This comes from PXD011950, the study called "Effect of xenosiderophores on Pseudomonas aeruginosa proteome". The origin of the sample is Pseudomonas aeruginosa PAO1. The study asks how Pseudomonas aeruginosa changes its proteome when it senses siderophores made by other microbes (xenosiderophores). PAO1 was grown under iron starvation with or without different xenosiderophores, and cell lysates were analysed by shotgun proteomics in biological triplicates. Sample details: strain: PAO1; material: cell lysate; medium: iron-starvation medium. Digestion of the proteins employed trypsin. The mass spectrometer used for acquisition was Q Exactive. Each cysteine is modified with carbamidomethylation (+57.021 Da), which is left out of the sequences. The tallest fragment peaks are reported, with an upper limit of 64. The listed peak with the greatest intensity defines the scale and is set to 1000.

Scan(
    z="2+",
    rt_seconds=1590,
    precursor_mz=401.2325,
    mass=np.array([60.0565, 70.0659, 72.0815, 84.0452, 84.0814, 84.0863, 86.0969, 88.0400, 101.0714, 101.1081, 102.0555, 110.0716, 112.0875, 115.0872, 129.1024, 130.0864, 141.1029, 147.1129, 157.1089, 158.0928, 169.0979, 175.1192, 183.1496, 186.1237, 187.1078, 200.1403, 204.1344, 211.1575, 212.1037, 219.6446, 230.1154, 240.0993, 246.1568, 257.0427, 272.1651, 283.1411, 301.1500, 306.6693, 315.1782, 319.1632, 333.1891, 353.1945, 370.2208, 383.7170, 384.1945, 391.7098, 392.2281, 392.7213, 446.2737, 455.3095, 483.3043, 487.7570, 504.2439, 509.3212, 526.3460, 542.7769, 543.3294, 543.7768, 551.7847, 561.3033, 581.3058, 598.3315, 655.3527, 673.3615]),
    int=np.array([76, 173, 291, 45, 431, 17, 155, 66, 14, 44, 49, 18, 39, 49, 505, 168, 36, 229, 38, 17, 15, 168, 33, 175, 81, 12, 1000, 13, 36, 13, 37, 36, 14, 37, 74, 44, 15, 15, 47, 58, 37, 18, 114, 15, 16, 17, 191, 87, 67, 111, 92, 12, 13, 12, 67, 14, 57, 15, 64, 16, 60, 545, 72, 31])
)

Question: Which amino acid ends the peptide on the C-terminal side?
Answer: Lysine, written K.

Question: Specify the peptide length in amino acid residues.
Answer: Length: 7 residues.

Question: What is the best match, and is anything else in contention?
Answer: RVNIDGK - high

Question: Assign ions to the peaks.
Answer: 147.1129 y(1); 204.1344 y(2); 319.1632 y(3); 370.2208 b(3); 483.3043 b(4); 598.3315 b(5); 655.3527 b(6); 129.1024 y(1)-H2O; 130.0864 y(1)-NH3; 186.1237 y(2)-H2O; 187.1078 y(2)-NH3; 301.1500 y(3)-H2O; 353.1945 b(3)-NH3; 581.3058 b(5)-NH3; 455.3095 a(4); 392.2281 prec-H2O²⁺; 392.7213 prec-NH3²⁺; 72.0815 immonium V; 84.0814 immonium K-NH3; 86.0969 immonium L/I; 88.0400 immonium D; 101.1081 immonium K; 112.0875 immonium R-NH3